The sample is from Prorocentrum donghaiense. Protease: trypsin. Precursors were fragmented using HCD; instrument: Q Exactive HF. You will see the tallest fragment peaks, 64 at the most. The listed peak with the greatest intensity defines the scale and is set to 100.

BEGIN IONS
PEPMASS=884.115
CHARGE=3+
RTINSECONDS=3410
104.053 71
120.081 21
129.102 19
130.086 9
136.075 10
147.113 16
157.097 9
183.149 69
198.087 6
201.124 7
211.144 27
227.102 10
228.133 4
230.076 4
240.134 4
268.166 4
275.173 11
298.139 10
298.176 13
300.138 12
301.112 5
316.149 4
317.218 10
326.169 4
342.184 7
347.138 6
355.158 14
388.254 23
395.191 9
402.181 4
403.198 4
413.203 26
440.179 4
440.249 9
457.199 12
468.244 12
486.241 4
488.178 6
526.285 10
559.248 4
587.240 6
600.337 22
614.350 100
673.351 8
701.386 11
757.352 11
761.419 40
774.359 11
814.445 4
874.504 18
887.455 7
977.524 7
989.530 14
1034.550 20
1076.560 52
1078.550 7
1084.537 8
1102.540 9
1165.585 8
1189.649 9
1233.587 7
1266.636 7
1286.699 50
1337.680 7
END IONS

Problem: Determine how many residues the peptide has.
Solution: Its length is 26 residues.

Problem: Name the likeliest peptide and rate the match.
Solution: GVDNAFGIIGSAMMPISDLFPEAGIK
ID confidence: 99%

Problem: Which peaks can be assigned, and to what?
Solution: 147.113 y1, 317.218 y3, 388.254 y4, 614.350 y6, 761.419 y7, 874.504 y8, 989.530 y9, 1076.560 y10, 1189.649 y11, 1286.699 y12, 157.097 b2, 457.199 b5, 887.455 b9, 1233.587 b13, 130.086 y1-NH3, 440.179 b5-NH3, 587.240 b6-NH3, 757.352 b8-NH3, 1084.537 b12-H2O, 129.102 a2, 183.149 int. PI-CO, 201.124 int. IS, 211.144 int. PI, 227.102 int. PE, 230.076 int. DN, 298.139 int. PEA, 298.176 int. PIS, 301.112 int. DNA, 316.149 int. ISD, 342.184 int. MPI, 347.138 int. GSAM, 355.158 int. PEAG, 413.203 int. PISD, 468.244 int. PEAGI, 526.285 int. PISDL, 673.351 int. PISDLF, 104.053 imm. M, 120.081 imm. F

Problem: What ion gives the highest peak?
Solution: m/z 614.350 represents y6, namely the last 6 residues (PEAGIK), charge 1+.

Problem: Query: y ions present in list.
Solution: y1, y3, y4, y6, y7, y8, y9, y10, y11 and y12.

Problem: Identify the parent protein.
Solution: sulfoacetaldehyde acetyltransferase (PCOR1329_LOCUS12455, A0ABN9QJ84, Prorocentrum cordatum), residues 11 to 36.